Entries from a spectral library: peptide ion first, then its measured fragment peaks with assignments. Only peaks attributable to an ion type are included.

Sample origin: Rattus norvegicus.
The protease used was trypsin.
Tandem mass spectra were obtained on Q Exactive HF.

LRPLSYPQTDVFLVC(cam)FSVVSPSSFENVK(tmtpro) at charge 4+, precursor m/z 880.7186
<peaks>
peak 120.0807 / 446 = imm(F)
peak 185.0919 / 54 = int SP
peak 187.1076 / 51 = int SV
peak 226.1185 / 73 = int PQ
peak 253.1659 / 79 = b2-NH3
peak 270.1925 / 79 = b2
peak 280.1111 / 60 = int C(cam)F-CO
peak 308.1061 / 61 = int C(cam)F
peak 377.1278 / 130 = int C(cam)FS-H2O
peak 395.1382 / 68 = int C(cam)FS
peak 442.1931 / 128 = int PQTD
peak 451.3199 / 999 = y1
peak 548.2340 / 52 = int PSSFE
peak 550.3885 / 264 = y2
peak 662.2786 / 59 = int PSSFEN
peak 664.4318 / 319 = y3
peak 702.4303 / 75 = a6
peak 730.4252 / 335 = b6
peak 776.4478 / 55 = y4-NH3
peak 793.4747 / 166 = y4
peak 940.5430 / 64 = y5
peak 955.5372 / 90 = b8
peak 1027.5756 / 54 = y6
peak 1153.5980 / 62 = b10-H2O
peak 1171.6110 / 458 = b10
peak 1194.6344 / 79 = y8-NH3
peak 1211.6595 / 287 = y8
peak 1242.6853 / 69 = a11
peak 1252.6687 / 66 = b11-H2O
peak 1270.6797 / 364 = b11
peak 1298.6917 / 146 = y9
peak 1389.7535 / 80 = a12
peak 1399.7358 / 54 = b12-H2O
peak 1417.7485 / 368 = b12
peak 1502.8390 / 79 = a13
peak 1530.8330 / 260 = b13
peak 1629.9008 / 176 = b14
</peaks>
Posterior probability: 99%

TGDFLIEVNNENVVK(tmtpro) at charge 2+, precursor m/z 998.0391
<peaks>
peak 120.0808 / 183 = imm(F)
peak 233.1649 / 105 = int FL-CO
peak 261.1595 / 165 = int FL
peak 274.1035 / 527 = b3
peak 305.2145 / 90 = intact tag
peak 320.1242 / 113 = int GDF
peak 393.1770 / 244 = a4
peak 403.1627 / 68 = b4-H2O
peak 421.1719 / 264 = b4
peak 433.2082 / 93 = int GDFL
peak 451.3200 / 999 = y1
peak 506.2610 / 280 = a5
peak 516.2461 / 212 = b5-H2O
peak 534.2560 / 465 = b5
peak 550.3885 / 874 = y2
peak 647.3400 / 141 = b6
peak 649.4571 / 296 = y3
peak 758.3720 / 77 = b7-H2O
peak 763.5000 / 427 = y4
peak 776.3813 / 118 = b7
peak 874.5300 / 82 = y5-H2O
peak 892.5419 / 211 = y5
peak 1006.5855 / 283 = y6
peak 1103.6042 / 155 = y7-NH3
peak 1120.6292 / 564 = y7
peak 1202.6730 / 79 = y8-NH3
peak 1219.6973 / 317 = y8
peak 1331.7186 / 182 = y9-NH3
peak 1348.7404 / 375 = y9
peak 1461.8248 / 147 = y10
</peaks>
Posterior probability: 99%